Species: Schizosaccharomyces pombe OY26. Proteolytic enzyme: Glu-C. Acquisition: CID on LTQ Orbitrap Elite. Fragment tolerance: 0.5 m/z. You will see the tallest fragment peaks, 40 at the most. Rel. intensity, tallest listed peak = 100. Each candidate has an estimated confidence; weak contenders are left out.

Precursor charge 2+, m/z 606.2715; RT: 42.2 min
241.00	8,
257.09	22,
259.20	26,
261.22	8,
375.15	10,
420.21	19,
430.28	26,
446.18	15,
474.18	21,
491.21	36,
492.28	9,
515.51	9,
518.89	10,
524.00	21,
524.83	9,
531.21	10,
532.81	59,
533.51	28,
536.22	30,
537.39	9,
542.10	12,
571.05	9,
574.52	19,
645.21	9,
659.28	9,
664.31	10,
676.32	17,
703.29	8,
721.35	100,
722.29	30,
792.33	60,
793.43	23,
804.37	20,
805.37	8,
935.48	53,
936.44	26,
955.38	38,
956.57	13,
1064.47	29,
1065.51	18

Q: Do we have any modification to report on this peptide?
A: The answer is no.

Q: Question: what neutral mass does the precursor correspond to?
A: Subtract 1.00728 from the m/z and multiply the result by 2: 1210.528 Da.

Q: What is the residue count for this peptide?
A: Residues: 11.

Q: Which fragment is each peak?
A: 257.09 b3; 420.21 b4; 474.18 b5-NH3; 491.21 b5; 492.28 b5 13C; 531.21 b6-NH3; 532.81 b10++; 536.22 y4; 537.39 y4 13C; 659.28 b7-NH3; 664.31 y5; 676.32 b7; 703.29 y6-H2O; 721.35 y6; 722.29 y6 13C; 792.33 y7; 793.43 y7 13C; 804.37 b8; 805.37 b8 13C; 935.48 b9; 936.44 b9 13C; 955.38 y8; 956.57 y8 13C; 1064.47 b10; 1065.51 b10 13C

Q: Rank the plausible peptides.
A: AGQYAGQKMEE
Match confidence: 99%

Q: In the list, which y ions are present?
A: y4, y5, y6, y7 and y8.